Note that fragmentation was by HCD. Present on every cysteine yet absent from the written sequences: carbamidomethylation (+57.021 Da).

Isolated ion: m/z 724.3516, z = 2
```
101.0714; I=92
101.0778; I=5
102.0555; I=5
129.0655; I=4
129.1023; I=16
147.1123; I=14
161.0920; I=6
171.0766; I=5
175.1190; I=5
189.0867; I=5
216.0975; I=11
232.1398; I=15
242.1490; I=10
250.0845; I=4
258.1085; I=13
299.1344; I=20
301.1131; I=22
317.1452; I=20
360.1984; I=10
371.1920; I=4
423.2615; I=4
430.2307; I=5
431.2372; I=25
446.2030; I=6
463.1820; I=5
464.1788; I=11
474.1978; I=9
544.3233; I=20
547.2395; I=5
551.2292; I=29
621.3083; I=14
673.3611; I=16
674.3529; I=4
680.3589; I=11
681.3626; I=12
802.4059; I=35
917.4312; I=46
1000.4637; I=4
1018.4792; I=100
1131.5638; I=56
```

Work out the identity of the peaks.
y1 = 175.1190 | y2 = 232.1398 | y3 = 360.1984 | y4 = 431.2372 | y5 = 544.3233 | y6 = 673.3611 | y7 = 802.4059 | y8 = 917.4312 | y9 = 1018.4792 | y10 = 1131.5638 | b2 = 189.0867 | b3 = 317.1452 | b4 = 430.2307 | y11-H2O²⁺ = 621.3083 | b2-H2O = 171.0766 | b3-H2O = 299.1344 | a2 = 161.0920 | int SQ = 216.0975 | int QL = 242.1490 | immonium Q = 101.0714 | immonium E = 102.0555

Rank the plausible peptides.
- TSQLTDEELAQGR (confident, 99%)

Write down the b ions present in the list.
b2, b3 and b4.

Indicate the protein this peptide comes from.
NAD-dependent malic enzyme, mitochondrial (ME2, P23368), residues 499 to 511.

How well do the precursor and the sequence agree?
The theoretical m/z is 724.3548, which gives an error of -4.4 ppm.

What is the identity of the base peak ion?
m/z 1018.4792 is identified as y9, representing the last 9 residues (TDEELAQGR), charge 1+.